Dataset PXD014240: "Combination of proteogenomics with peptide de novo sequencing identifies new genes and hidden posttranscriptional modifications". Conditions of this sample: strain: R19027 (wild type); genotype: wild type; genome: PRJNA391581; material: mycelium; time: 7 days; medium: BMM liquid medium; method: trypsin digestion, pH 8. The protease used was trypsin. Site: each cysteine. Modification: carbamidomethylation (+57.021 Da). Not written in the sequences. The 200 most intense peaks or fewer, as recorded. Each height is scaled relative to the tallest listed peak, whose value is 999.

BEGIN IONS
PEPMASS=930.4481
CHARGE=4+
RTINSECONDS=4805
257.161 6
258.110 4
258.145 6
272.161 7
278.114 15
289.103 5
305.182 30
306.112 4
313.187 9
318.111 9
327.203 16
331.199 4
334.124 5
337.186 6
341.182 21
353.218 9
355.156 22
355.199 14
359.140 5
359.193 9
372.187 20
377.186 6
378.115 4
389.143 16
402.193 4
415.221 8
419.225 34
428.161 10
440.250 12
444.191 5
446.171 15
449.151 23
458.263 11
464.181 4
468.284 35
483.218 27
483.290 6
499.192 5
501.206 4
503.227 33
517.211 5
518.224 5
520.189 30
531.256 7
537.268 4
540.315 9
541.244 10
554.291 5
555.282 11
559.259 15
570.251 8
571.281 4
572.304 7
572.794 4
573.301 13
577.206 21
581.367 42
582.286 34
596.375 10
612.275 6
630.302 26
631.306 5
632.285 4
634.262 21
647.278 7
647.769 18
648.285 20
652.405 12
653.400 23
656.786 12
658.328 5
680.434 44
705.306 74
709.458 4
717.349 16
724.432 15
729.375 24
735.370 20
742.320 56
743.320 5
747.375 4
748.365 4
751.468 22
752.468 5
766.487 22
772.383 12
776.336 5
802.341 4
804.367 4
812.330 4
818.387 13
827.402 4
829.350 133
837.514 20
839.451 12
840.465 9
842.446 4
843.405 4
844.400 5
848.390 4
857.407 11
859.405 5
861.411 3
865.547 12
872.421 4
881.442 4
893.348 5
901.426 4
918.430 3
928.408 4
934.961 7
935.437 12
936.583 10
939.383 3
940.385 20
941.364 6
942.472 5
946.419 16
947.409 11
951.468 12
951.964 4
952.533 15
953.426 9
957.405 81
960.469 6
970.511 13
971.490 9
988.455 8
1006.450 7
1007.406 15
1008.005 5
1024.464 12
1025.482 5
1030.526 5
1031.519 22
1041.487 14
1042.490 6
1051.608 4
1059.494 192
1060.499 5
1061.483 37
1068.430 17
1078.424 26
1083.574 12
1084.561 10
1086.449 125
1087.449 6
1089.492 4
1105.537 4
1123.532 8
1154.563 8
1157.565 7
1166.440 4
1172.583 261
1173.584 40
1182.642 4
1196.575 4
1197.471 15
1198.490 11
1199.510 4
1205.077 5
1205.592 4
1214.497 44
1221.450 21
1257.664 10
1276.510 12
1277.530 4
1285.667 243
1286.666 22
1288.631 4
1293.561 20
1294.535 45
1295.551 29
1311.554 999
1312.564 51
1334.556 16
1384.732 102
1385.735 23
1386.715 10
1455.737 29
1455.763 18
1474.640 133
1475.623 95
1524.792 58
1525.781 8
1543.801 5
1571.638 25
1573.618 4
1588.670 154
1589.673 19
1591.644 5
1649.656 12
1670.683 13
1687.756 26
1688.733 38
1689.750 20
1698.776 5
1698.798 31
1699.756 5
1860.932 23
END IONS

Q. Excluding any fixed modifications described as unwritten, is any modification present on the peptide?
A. The answer is no.

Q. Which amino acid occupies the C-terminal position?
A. Lysine (K)

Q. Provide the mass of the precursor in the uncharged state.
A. Applying (m/z − 1.00728) × 4 yields 3717.763 Da.

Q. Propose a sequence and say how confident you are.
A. AMMDAGKPGSIILVASMSGTIVNYPQEQSCYNASK
Match confidence: 99%

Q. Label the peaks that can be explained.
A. 257.161 (int AGK); 258.110 (int QE); 258.145 (int GSI); 272.161 (int GTI); 278.114 (int NY); 305.182 (y(3)); 306.112 (int SMS); 318.111 (int MDA); 327.203 (int IVN); 334.124 (b(3)); 355.199 (int PGSI); 359.193 (int SGTI); 372.187 (int DAGK); 378.115 (int MMD); 402.193 (y(4)-NH3); 419.225 (y(4)); 449.151 (b(4)); 468.284 (int PGSII); 483.218 (int PQEQ); 503.227 (int NYPQ); 518.224 (int YPQE); 520.189 (b(5)); 570.251 (int PQEQS); 577.206 (b(6)); 581.367 (int PGSIIL); 582.286 (y(5)); 647.278 (y(11)-H2O²⁺); 647.769 (y(11)-NH3²⁺); 705.306 (b(7)); 742.320 (y(6)); 743.320 (y(6) 13C); 812.330 (y(7)-NH3); 829.350 (y(7)); 872.421 (b(18)-NH3²⁺); 928.408 (b(10)-H2O); 939.383 (y(8)-H2O); 940.385 (y(8)-NH3); 946.419 (b(10)); 951.468 (b(20)-NH3²⁺); 951.964 (b(20)-NH3²⁺ 13C); 957.405 (y(8)); 1008.005 (b(21)-NH3²⁺); 1041.487 (b(11)-H2O); 1042.490 (b(11)-H2O 13C); 1059.494 (b(11)); 1060.499 (b(11) 13C); 1068.430 (y(9)-H2O); 1086.449 (y(9)); 1087.449 (y(9) 13C); 1154.563 (b(12)-H2O); 1172.583 (b(12)); 1173.584 (b(12) 13C); 1197.471 (y(10)-NH3); 1214.497 (y(10)); 1257.664 (a(13)); 1285.667 (b(13)); 1286.666 (b(13) 13C); 1293.561 (y(11)-H2O); 1294.535 (y(11)-NH3); 1311.554 (y(11)); 1312.564 (y(11) 13C); 1384.732 (b(14)); 1385.735 (b(14) 13C); 1455.763 (b(15)); 1474.640 (y(12)); 1524.792 (b(16)-H2O); 1571.638 (y(13)-NH3); 1588.670 (y(13)); 1589.673 (y(13) 13C); 1687.756 (y(14)); 1698.798 (b(32)-H2O²⁺)